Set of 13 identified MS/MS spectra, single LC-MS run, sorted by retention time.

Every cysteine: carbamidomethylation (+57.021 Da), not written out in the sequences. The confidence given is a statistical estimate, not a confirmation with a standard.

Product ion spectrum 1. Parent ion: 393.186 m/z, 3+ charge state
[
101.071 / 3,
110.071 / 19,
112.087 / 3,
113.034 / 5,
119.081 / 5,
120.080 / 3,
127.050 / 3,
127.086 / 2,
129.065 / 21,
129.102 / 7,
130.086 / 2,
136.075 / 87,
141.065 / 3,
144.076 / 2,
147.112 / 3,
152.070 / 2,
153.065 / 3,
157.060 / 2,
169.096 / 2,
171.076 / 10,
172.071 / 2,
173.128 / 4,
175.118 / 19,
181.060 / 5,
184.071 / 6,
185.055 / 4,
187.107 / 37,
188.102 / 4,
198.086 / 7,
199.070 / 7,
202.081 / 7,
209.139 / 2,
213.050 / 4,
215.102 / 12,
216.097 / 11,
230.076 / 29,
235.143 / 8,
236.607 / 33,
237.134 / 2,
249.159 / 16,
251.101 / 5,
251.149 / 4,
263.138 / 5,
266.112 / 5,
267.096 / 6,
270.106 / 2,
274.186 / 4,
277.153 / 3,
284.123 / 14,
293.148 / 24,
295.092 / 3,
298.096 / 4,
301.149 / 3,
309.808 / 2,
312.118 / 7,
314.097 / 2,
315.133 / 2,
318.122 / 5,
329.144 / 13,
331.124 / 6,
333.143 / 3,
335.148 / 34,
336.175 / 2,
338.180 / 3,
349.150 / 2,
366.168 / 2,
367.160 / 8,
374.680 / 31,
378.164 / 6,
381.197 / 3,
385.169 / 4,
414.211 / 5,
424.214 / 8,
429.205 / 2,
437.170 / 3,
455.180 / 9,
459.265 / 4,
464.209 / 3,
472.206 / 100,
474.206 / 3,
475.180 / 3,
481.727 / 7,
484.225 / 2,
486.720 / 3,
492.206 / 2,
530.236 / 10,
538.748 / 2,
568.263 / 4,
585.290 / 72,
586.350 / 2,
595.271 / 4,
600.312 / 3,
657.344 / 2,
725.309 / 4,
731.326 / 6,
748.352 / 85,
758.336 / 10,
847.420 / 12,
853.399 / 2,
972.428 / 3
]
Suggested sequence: TNDVYLHCR, confident, 99%
Calculated mass: 1176.5346 Da; Backbone bonds with an ion: 8 of 8; From protein: ZP domain-containing protein-like (LOC116286477, A0A6P8H8V9); Measured neutral mass: 1176.536 Da
Peaks accounted for: 472.21 [y3]; 136.08 [imm. Y]; 748.35 [y5]; 585.29 [y4]; 187.11 [int. DV-CO]; 335.15 [y2]; 236.61 [y3++]; 374.68 [y5++]; 230.08 [int. ND]; 293.15 [y4++]; 110.07 [imm. H]; 175.12 [y1]; 249.16 [int. YL-CO]; 329.14 [int. NDV]; 215.10 [int. DV]; 847.42 [y6]; 216.10 [b2]; 530.24 [y8-NH3++]; 455.18 [y3-NH3]; 424.21 [y6++]; 235.14 [int. VY-CO]; 481.73 [y7++]; 198.09 [b2-H2O]; 199.07 [b2-NH3]; 202.08 [int. ND-CO]; 378.16 [int. DVY]; 731.33 [y5-NH3]; 331.12 [b3]; 414.21 [int. YLH]; 263.14 [int. VY]; 318.12 [y2-NH3]; 568.26 [y4-NH3]; 251.15 [int. LH]; 298.10 [int. HC]; 188.10 [a2]; 277.15 [int. YL]; 112.09 [imm. R-NH3]; 314.10 [b3-NH3]; 538.75 [y8++]; 366.17 [y5-NH3++]; 492.21 [int. NDVY]

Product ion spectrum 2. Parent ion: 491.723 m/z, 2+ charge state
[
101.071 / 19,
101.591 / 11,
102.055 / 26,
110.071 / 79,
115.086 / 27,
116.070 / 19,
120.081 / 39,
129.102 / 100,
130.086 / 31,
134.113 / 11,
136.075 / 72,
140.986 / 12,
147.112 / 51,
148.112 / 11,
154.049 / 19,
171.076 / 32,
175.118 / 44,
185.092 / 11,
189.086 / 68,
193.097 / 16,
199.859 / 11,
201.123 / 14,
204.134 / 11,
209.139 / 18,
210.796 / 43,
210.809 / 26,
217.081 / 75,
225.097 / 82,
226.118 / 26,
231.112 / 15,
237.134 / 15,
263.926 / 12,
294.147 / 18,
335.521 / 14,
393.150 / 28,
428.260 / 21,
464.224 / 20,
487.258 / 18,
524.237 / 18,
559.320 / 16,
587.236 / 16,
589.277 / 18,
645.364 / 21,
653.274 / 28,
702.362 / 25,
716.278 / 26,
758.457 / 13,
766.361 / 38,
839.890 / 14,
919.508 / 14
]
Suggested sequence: SEIETEM(+15.99)K, confident, 99%
Calculated mass: 981.4325 Da; Backbone bonds with an ion: 5 of 7; From protein: Tropomyosin-1-like (LOC116306804, A0A6P8J419); Measured neutral mass: 981.431 Da
Peaks accounted for: 129.10 [y1-H2O]; 217.08 [b2]; 189.09 [a2]; 147.11 [y1]; 766.36 [y6]; 130.09 [y1-NH3]; 653.27 [y5]; 102.06 [imm. E]; 702.36 [y6-CH4SO]; 589.28 [y5-CH4SO]; 294.15 [y2]; 524.24 [y4]

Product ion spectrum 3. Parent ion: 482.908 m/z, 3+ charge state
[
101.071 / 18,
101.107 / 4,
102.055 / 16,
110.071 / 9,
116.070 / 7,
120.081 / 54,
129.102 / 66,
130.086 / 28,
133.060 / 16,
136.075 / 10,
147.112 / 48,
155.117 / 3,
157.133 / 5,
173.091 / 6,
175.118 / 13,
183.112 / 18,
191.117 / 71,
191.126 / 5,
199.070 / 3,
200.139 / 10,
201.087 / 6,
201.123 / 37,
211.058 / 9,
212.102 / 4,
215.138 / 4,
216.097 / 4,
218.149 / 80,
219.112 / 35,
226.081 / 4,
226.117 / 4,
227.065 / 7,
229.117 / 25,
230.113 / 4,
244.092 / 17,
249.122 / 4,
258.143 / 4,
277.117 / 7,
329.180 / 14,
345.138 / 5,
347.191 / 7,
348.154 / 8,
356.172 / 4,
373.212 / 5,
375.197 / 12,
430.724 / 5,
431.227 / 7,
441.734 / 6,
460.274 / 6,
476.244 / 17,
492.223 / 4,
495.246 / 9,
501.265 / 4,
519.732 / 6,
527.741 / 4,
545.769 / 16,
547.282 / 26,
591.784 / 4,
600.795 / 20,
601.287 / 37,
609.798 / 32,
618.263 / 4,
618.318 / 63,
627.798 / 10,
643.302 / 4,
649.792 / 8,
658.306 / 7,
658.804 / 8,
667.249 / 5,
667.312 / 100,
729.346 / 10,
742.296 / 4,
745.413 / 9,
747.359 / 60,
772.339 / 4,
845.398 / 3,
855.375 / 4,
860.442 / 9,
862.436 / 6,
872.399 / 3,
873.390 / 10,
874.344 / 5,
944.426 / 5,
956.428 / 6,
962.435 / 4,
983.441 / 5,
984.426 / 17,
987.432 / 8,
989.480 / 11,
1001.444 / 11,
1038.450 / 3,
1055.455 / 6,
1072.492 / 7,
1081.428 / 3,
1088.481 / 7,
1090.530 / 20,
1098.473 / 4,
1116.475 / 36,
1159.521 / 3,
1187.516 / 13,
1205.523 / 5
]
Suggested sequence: IDQTEDRELEAK, confident, 99%
Calculated mass: 1445.6998 Da; Backbone bonds with an ion: 10 of 11; From protein: Tropomyosin-1-like (LOC116306804, A0A6P8J419); Measured neutral mass: 1445.702 Da
Peaks accounted for: 667.31 [y11++]; 218.15 [y2]; 129.10 [y1-H2O]; 147.11 [y1]; 601.29 [y10-NH3++]; 201.12 [a2]; 609.80 [y10++]; 130.09 [y1-NH3]; 229.12 [b2]; 600.80 [y10-H2O++]; 1090.53 [y9]; 101.07 [imm. Q]; 545.77 [y9++]; 102.06 [imm. E]; 329.18 [a3]; 989.48 [y8]; 200.14 [y2-H2O]; 495.25 [y8++]; 745.41 [y6]; 860.44 [y7]; 987.43 [b8]; 658.80 [y11-NH3++]; 658.31 [y11-H2O++]; 347.19 [y3]; 460.27 [y4]; 345.14 [int. DQT]; 430.72 [y7++]; 373.21 [y6++]; 101.11 [imm. K]

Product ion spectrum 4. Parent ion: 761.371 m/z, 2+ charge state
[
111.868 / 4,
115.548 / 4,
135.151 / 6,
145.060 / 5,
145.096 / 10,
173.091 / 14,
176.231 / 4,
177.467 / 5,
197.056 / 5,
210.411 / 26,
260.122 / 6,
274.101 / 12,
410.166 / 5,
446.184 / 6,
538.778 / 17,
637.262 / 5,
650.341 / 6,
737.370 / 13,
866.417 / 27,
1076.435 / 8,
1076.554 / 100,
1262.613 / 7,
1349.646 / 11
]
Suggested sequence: TASGEPIESSTTVSR, probable, 90%
Calculated mass: 1520.7318 Da; Backbone bonds with an ion: 6 of 14; From protein: Nesprin-1-like (LOC116308019, A0A6P8J3K3); Measured neutral mass: 1520.727 Da
Peaks accounted for: 1076.55 [y10]; 866.42 [y8]; 538.78 [y10++]; 173.09 [b2]; 737.37 [y7]; 274.10 [int. SGE]; 1349.65 [y13]; 145.10 [a2]; 1262.61 [y12]; 446.18 [b5]; 650.34 [y6]; 260.12 [b3]; 145.06 [int. SG]

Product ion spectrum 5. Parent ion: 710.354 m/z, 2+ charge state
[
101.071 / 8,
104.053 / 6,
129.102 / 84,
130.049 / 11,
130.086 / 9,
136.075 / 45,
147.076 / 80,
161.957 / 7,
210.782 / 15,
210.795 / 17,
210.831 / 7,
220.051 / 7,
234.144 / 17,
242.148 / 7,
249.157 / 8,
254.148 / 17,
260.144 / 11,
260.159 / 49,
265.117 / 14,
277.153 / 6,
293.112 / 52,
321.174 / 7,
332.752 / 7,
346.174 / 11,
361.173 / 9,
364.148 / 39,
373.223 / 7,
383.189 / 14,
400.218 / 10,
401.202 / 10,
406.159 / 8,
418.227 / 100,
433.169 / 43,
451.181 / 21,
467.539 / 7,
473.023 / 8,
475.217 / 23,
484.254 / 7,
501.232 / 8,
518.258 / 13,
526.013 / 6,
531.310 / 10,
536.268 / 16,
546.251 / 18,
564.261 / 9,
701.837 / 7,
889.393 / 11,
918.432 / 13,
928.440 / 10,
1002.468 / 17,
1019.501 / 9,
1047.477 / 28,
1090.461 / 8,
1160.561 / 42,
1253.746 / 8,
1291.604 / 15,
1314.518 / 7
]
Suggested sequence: KMIEEEELPSSK, confident, 99%
Calculated mass: 1418.6963 Da; Backbone bonds with an ion: 8 of 11; From protein: Uncharacterized protein LOC116287130 isoform X1 (LOC116287130, A0A6P8HAV6); Measured neutral mass: 1418.693 Da
Peaks accounted for: 418.23 [y4]; 129.10 [y1-H2O]; 1160.56 [y10]; 1047.48 [y9]; 1002.47 [b8]; 234.14 [y2]; 1291.60 [y11]; 918.43 [y8]; 260.14 [b2]; 889.39 [b7]; 400.22 [y4-H2O]; 531.31 [y5]; 401.20 [y4-NH3]; 130.09 [y1-NH3]; 321.17 [y3]; 373.22 [b3]; 484.25 [b4-H2O]; 701.84 [prec-NH3++]; 104.05 [imm. M]

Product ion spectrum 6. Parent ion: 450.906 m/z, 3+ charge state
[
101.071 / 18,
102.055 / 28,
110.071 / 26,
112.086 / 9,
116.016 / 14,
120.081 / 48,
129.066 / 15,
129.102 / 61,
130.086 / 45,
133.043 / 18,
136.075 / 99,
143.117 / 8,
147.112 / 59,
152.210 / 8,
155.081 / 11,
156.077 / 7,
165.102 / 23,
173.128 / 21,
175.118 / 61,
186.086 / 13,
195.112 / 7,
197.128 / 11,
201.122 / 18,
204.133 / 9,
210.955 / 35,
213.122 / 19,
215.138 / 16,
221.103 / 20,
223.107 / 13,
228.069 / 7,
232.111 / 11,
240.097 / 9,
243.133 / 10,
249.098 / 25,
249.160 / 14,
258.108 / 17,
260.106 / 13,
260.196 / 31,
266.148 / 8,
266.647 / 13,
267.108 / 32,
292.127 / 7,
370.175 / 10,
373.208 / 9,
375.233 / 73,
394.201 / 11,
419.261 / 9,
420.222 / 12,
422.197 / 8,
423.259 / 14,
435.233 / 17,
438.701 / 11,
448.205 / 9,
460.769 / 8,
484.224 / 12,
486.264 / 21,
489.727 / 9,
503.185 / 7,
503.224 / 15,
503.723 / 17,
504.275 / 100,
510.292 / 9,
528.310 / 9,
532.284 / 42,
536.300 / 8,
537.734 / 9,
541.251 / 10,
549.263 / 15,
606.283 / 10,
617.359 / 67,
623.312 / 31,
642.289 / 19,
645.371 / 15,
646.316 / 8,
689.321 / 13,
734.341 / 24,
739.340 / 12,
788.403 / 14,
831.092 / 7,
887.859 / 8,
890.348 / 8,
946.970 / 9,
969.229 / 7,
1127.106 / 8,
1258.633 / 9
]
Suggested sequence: KQYEGQLESLR, confident, 99%
Calculated mass: 1349.6939 Da; Backbone bonds with an ion: 7 of 10; From protein: Charged multivesicular body protein 5 (LOC116302441, A0A6P8ILD7); Measured neutral mass: 1349.696 Da
Peaks accounted for: 504.28 [y4]; 136.08 [imm. Y]; 375.23 [y3]; 617.36 [y5]; 175.12 [y1]; 102.06 [imm. E]; 734.34 [b6]; 486.26 [y4-H2O]; 101.07 [imm. Q]; 549.26 [b4]; 420.22 [b3]; 606.28 [b5]; 112.09 [imm. R-NH3]; 373.21 [y6++]

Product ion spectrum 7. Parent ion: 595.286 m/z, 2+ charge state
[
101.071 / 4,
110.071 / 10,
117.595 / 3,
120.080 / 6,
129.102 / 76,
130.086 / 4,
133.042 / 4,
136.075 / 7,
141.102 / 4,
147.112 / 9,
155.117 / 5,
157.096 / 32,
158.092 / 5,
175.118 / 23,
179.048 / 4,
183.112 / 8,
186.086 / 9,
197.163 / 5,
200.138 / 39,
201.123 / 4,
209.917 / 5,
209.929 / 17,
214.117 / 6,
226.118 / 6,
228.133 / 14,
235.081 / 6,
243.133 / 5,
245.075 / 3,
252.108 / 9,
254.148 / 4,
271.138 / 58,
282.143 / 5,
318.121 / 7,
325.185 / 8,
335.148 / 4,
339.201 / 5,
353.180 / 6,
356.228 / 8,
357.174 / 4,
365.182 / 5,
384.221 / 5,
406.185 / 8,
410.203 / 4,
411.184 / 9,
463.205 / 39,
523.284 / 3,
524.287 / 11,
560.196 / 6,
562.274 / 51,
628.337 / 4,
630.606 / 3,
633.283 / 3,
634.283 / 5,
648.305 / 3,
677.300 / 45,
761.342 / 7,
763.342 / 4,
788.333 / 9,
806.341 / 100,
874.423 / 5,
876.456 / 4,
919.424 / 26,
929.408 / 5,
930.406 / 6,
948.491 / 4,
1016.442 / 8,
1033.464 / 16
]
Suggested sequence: GVNIEDVGACR, confident, 99%
Calculated mass: 1188.5557 Da; Backbone bonds with an ion: 9 of 10; From protein: Uncharacterized protein LOC116288555 isoform X2 (LOC116288555, A0A6P8HF24); Measured neutral mass: 1188.557 Da
Peaks accounted for: 806.34 [y7]; 129.10 [a2]; 271.14 [b3]; 562.27 [y5]; 677.30 [y6]; 463.21 [y4]; 200.14 [int. NI-CO]; 157.10 [b2]; 919.42 [y8]; 175.12 [y1]; 1033.46 [y9]; 228.13 [int. NI]; 788.33 [y7-H2O]; 356.23 [a4]; 406.19 [y3]; 1016.44 [y9-NH3]; 318.12 [y2-NH3]; 214.12 [int. VN]; 158.09 [y1-NH3]; 384.22 [b4]; 243.13 [int. IE]; 133.04 [imm. C(cam)]; 335.15 [y2]; 357.17 [int. NIE]; 245.08 [int. ED]

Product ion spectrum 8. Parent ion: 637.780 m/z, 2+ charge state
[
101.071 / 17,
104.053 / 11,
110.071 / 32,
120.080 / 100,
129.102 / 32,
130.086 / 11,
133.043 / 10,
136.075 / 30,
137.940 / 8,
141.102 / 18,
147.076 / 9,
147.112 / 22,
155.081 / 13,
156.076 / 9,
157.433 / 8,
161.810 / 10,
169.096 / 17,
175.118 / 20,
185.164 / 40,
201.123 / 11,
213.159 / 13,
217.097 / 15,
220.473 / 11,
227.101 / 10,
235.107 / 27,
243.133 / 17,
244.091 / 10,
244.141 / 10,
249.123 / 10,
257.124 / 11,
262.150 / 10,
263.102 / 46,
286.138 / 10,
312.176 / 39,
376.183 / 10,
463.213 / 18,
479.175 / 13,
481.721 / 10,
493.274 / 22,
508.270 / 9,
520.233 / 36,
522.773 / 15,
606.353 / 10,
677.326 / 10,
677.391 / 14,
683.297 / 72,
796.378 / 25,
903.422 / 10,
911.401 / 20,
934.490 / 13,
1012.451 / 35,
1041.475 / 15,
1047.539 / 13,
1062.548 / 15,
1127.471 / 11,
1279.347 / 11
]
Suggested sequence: FDTDIYGSGGDK, confident, 99%
Calculated mass: 1273.5463 Da; Backbone bonds with an ion: 9 of 11; From protein: Splicing factor 3B subunit 1 (LOC116293217, A0A6P8HJB8); Measured neutral mass: 1273.545 Da
Peaks accounted for: 120.08 [imm. F]; 683.30 [y7]; 263.10 [b2]; 520.23 [y6]; 1012.45 [y10]; 129.10 [y1-H2O]; 136.08 [imm. Y]; 235.11 [a2]; 796.38 [y8]; 147.11 [y1]; 911.40 [y9]; 463.21 [y5]; 479.18 [b4]; 1127.47 [y11]; 130.09 [y1-NH3]; 376.18 [y4]

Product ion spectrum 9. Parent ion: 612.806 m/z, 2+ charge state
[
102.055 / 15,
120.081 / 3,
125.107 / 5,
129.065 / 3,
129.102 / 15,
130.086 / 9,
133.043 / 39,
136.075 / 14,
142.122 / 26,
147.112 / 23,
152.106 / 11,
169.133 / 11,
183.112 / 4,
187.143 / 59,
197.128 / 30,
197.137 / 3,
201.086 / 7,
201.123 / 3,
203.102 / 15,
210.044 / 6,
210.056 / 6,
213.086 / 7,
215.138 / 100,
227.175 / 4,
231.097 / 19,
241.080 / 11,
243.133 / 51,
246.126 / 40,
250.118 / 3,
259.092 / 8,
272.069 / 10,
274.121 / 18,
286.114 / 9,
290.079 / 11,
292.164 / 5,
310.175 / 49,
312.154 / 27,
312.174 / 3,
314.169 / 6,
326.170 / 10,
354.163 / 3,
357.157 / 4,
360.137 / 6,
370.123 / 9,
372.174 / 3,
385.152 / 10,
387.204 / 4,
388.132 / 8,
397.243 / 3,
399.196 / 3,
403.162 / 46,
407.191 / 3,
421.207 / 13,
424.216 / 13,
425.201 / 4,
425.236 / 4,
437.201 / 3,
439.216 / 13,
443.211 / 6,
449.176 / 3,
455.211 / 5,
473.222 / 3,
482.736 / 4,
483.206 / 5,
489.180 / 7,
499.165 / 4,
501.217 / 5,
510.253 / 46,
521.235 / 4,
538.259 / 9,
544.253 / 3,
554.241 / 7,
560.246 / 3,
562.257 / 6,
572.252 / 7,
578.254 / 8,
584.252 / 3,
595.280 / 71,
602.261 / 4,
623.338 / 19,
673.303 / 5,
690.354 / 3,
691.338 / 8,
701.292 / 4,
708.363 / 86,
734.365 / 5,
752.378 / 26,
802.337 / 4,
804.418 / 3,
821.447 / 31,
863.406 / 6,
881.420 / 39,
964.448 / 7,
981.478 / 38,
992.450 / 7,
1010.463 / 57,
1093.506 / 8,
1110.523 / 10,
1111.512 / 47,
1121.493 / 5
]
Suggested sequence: LTEEEIAEYK, confident, 99%
Calculated mass: 1223.5921 Da; Backbone bonds with an ion: 9 of 9; From protein: Calmodulin-like (LOC116305663, A0A6P8IVY9); Measured neutral mass: 1223.597 Da
Peaks accounted for: 215.14 [b2]; 187.14 [a2]; 1010.46 [y8]; 243.13 [int. EI]; 310.18 [y2]; 1111.51 [y9]; 510.25 [y4]; 881.42 [y7]; 197.13 [b2-H2O]; 752.38 [y6]; 147.11 [y1]; 231.10 [int. TE]; 623.34 [y5]; 102.06 [imm. E]; 203.10 [int. TE-CO]; 129.10 [y1-H2O]; 136.08 [imm. Y]; 439.22 [y3]; 421.21 [y3-H2O]; 241.08 [int. EE-H2O]; 326.17 [b3-H2O]; 370.12 [int. EEE-H2O]; 130.09 [y1-NH3]; 259.09 [int. EE]; 388.13 [int. EEE]; 1093.51 [y9-H2O]; 201.09 [int. AE]; 992.45 [y8-H2O]; 489.18 [int. TEEE]; 213.09 [int. TE-H2O]; 443.21 [int. EEIA]; 360.14 [int. TEE]; 863.41 [y7-H2O]; 314.17 [int. EIA]; 455.21 [b4-H2O]; 734.37 [y6-H2O]; 292.16 [y2-H2O]; 501.22 [int. EEEI]; 602.26 [b5]; 354.16 [int. EEI-H2O]; 473.22 [b4]; 312.17 [y5++]; 372.17 [int. EEI]; 584.25 [b5-H2O]

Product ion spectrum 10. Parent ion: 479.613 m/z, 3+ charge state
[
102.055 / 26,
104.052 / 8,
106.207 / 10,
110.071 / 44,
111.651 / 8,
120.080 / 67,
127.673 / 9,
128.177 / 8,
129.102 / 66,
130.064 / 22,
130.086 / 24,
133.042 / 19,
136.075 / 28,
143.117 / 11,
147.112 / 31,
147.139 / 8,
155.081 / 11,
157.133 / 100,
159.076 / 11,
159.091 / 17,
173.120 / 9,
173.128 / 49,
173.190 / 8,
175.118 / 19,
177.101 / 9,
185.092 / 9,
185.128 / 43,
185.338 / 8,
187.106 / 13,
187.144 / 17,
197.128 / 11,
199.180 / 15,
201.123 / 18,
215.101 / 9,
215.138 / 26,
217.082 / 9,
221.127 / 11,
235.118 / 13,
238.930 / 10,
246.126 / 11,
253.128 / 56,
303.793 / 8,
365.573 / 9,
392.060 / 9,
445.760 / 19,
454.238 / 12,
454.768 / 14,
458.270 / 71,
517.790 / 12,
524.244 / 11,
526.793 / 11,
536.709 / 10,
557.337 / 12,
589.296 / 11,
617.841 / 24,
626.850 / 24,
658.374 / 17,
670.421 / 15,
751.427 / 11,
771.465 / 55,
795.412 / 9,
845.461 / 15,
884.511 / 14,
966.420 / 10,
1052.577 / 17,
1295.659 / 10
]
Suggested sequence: ALSISGHTLVPVSR, confident, 99%
Calculated mass: 1435.8147 Da; Backbone bonds with an ion: 8 of 13; From protein: Xaa-Pro aminopeptidase 1-like isoform X1 (LOC116296816, A0A6P8I7U4); Measured neutral mass: 1435.817 Da
Peaks accounted for: 157.13 [a2]; 458.27 [y4]; 771.47 [y7]; 110.07 [imm. H]; 185.13 [b2]; 617.84 [y12-H2O++]; 626.85 [y12++]; 445.76 [y8-H2O++]; 175.12 [y1]; 1052.58 [y10]; 670.42 [y6]; 454.77 [y8++]; 557.34 [y5]; 517.79 [y10-H2O++]; 526.79 [y10++]; 221.13 [y4-NH3++]

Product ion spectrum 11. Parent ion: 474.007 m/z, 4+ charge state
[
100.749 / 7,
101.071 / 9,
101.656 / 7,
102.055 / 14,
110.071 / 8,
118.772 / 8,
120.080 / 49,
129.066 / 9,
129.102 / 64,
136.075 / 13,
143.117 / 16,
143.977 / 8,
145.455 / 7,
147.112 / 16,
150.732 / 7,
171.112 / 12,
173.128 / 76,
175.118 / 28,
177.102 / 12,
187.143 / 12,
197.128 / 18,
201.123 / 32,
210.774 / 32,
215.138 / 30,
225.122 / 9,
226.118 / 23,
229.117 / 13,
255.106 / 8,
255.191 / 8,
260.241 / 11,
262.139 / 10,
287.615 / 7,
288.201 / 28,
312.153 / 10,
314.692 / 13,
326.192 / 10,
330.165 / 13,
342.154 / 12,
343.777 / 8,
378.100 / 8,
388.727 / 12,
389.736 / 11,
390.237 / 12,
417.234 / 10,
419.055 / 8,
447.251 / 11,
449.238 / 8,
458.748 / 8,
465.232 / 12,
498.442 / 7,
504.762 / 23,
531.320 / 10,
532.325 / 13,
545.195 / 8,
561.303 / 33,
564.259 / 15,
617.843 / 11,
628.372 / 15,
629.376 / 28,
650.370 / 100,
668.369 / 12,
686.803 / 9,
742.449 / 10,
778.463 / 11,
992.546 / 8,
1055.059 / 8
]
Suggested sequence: TVELDTLLDDKPIQHR, confident, 99%
Calculated mass: 1892.0003 Da; Backbone bonds with an ion: 10 of 15; Measured neutral mass: 1891.999 Da
Peaks accounted for: 650.37 [y5]; 173.13 [a2]; 561.30 [y9++]; 201.12 [b2]; 175.12 [y1]; 504.76 [y8++]; 102.06 [imm. E]; 330.17 [b3]; 668.37 [y11++]; 389.74 [y6++]; 617.84 [y10++]; 778.46 [y6]; 447.25 [y7++]; 312.15 [b3-H2O]; 101.07 [imm. Q]; 110.07 [imm. H]

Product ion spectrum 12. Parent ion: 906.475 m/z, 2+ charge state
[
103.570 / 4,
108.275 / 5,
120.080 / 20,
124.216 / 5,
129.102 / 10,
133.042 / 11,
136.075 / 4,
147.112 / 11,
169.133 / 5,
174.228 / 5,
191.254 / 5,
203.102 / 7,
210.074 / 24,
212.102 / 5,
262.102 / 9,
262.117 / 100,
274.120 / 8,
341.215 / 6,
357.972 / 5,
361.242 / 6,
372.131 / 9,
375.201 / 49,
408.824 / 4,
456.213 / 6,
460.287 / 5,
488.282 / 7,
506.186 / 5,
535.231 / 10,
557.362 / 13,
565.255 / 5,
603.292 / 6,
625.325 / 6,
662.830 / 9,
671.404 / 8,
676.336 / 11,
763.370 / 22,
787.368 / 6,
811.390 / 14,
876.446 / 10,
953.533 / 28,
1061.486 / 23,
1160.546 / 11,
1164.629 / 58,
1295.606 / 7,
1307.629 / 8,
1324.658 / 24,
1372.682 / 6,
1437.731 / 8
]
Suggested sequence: FNIICPNPANNPVTIK, confident, 99%
Calculated mass: 1810.9400 Da; Backbone bonds with an ion: 9 of 15; From protein: Ephrin-B1-like (LOC116302622, A0A6P8ILX1); Measured neutral mass: 1810.935 Da
Peaks accounted for: 262.12 [b2]; 1164.63 [y11]; 375.20 [b3]; 953.53 [y9]; 1324.66 [y12]; 120.08 [imm. F]; 557.36 [y5]; 147.11 [y1]; 133.04 [imm. C(cam)]; 129.10 [y1-H2O]; 372.13 [int. CPN]; 662.83 [y12++]; 1307.63 [y12-NH3]; 1437.73 [y13]; 274.12 [int. IC]; 671.40 [y6]; 488.28 [b4]; 361.24 [y3]; 341.22 [int. NII]; 212.10 [int. PN]; 460.29 [a4]

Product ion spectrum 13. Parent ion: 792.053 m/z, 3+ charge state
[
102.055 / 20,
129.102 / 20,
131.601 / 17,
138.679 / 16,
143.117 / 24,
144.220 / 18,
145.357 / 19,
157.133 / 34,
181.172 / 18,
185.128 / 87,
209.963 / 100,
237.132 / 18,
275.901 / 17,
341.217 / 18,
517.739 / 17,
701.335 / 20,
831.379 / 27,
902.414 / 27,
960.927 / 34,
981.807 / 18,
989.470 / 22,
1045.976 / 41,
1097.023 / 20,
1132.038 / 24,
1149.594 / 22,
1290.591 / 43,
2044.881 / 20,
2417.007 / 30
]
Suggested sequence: IAVGIDNESGKTWTAMNTYFR, probable, 90%
Calculated mass: 2373.1423 Da; Backbone bonds with an ion: 7 of 20; From protein: DELTA-actitoxin-Afr1a (B9W5G6); Measured neutral mass: 2373.137 Da
Peaks accounted for: 185.13 [b2]; 1290.59 [y10]; 1045.98 [y18++]; 960.93 [y16++]; 157.13 [a2]; 831.38 [y6]; 902.41 [y7]; 102.06 [imm. E]; 701.34 [y11-NH3++]; 341.22 [b4]

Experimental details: Taxon: Actinia fragacea. Experimental condition: extract: SDT buffer protein extract, trypsin digest. Protease: trypsin. MS used: Q Exactive HF.